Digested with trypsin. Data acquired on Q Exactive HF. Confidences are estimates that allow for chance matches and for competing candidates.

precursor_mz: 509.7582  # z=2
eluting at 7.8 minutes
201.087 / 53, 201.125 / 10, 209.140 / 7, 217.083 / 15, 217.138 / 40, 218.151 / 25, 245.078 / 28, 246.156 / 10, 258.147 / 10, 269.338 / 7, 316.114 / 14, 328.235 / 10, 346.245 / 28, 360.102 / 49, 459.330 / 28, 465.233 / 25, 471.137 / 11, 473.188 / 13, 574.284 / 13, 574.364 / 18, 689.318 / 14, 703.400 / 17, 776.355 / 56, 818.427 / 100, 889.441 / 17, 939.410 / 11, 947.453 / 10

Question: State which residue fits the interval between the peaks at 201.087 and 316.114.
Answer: A difference of 115.027 is observed; it matches aspartate (D), residue mass 115.027.

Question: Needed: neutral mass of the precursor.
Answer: The m/z less the proton mass (1.00728), all multiplied by 2, is 1017.502 Da.

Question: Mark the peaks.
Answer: y2 (218.151), y3 (346.245), y4 (459.330), y6 (703.400), y7 (818.427), b2 (201.087), b3 (316.114), y2-NH3 (201.125), y3-H2O (328.235), y8-H2O^2+ (465.233), internal ED-CO (217.083), internal ED (245.078), internal DED (360.102), internal DEDI (473.188)

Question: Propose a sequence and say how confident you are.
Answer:
1. AEDEDIKAK, probability 0.99

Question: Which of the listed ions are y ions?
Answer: y2, y3, y4, y6 and y7.